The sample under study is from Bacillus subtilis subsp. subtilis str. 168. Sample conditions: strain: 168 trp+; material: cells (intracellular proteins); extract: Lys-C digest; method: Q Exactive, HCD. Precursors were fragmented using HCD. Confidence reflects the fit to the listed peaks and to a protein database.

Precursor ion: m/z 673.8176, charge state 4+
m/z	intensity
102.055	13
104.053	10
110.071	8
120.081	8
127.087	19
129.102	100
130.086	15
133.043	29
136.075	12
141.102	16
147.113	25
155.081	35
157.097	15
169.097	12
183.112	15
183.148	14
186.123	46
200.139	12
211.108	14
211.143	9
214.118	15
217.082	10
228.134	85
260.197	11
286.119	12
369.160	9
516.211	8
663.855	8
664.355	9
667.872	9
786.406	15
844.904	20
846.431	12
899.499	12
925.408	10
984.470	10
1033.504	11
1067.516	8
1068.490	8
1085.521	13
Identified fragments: y1 = 147.113, y6 = 786.406, y14++ = 844.904, b2 = 228.134, y1-H2O = 129.102, y1-NH3 = 130.086, b2-NH3 = 211.108, a2 = 200.139, int(PGM) = 286.119, int(PGMTE) = 516.211, immonium E = 102.055, immonium M = 104.053, immonium H = 110.071, immonium C(cam) = 133.043
Candidates, best first:
* LNVPGMTEC(cam)PSC(cam)GEMKLSHRVC(cam)K at M+2: 60%